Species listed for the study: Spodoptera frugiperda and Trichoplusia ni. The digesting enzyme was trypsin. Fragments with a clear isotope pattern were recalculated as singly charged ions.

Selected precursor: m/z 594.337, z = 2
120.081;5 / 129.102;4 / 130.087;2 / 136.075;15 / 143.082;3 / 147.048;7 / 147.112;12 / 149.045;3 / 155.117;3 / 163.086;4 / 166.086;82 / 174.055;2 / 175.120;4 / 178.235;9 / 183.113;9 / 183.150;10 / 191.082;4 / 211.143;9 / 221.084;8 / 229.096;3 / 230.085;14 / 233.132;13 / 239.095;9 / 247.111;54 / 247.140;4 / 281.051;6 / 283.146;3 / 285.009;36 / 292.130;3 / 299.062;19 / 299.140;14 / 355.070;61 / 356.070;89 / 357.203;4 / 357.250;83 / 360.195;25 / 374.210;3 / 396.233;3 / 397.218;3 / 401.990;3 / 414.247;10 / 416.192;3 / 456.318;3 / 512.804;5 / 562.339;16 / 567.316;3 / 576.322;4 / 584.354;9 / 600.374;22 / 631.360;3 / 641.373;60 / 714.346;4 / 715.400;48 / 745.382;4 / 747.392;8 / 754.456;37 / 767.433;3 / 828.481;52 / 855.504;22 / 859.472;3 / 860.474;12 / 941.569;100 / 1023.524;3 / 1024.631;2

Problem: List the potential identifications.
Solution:
1. VM(ox)LLDGSVPIK [0.99]

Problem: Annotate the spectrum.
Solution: 941.569 [y9] | 357.250 [y3] | 247.111 [b2] | 828.481 [y8] | 715.400 [y7] | 360.195 [b3] | 600.374 [y6] | 562.339 [prec-CH4SO++] | 147.112 [y1] | 183.113 [b2-CH4SO] | 129.102 [y1-H2O] | 714.346 [b7-H2O] | 767.433 [b8-CH4SO] | 374.210 [int. M(ox)LL] | 456.318 [y4] | 130.087 [y1-NH3]

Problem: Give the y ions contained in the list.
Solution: y1, y3, y4, y6, y7, y8 and y9.

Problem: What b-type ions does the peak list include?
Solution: b2 and b3.